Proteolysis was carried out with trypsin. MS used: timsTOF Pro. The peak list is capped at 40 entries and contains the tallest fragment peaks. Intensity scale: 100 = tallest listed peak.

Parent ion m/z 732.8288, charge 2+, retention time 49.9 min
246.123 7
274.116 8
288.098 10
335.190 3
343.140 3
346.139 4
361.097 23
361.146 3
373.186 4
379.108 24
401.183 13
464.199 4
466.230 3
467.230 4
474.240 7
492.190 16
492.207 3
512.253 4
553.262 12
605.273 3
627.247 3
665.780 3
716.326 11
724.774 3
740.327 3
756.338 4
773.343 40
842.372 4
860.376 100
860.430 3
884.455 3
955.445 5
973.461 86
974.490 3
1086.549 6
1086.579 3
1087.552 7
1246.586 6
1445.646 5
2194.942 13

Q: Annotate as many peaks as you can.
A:
- y3, 335.190
- y4, 466.230
- y5, 553.262
- y6, 716.326
- y7, 773.343
- y8, 860.376
- y9, 973.461
- y10, 1086.549
- y11, 1246.586
- b3, 379.108
- b4, 492.190
- b5, 605.273
- y8-H2O, 842.372
- y9-H2O, 955.445
- b3-H2O, 361.097
- a4, 464.199
- y10 isotope, 1087.552

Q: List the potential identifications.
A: MSC[Carbamidomethyl]IISGYSMTSK - very high